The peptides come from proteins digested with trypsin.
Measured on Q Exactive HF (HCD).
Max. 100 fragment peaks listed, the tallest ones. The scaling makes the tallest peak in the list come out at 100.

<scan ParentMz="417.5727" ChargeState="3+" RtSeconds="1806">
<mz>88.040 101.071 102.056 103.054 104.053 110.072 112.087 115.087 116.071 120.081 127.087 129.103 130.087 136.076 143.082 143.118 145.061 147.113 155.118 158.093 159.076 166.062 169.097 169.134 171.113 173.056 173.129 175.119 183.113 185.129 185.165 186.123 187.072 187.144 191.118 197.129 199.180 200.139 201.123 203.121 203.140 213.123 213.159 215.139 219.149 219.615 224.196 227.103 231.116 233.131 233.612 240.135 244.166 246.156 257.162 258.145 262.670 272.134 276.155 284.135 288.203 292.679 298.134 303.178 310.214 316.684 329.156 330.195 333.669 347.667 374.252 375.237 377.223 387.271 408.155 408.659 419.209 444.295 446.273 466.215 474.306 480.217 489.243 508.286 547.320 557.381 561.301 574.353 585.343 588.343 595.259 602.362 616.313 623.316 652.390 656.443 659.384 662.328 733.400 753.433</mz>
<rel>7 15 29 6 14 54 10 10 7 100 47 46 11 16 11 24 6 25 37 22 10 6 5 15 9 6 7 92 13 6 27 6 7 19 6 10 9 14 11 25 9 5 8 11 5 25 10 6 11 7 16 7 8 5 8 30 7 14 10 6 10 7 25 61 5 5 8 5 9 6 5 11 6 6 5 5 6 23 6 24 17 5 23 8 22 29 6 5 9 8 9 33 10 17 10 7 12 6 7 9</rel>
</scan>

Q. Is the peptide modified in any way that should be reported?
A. Yes. Modification entry: deamidation on N2.

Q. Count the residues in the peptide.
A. The peptide is 11 residues long.

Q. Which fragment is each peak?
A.
m/z 175.119: y(1)
m/z 110.072: immonium H
m/z 102.056: immonium E
m/z 557.381: y(5)
m/z 298.134: b(5)(2+)
m/z 466.215: b(4)
m/z 444.295: y(4)
m/z 158.093: y(1)-17
m/z 233.612: b(4)(2+)
m/z 272.134: b(2)
m/z 112.087: immonium R-17
m/z 595.259: b(5)
m/z 257.162: y(2)-17
m/z 329.156: b(3)
m/z 656.443: y(6)
m/z 347.667: b(6)(2+)

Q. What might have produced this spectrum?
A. RN[Deamidated]GHEVLAVVR (0.90)

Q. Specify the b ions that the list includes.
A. b2, b3, b4, b5 and b6.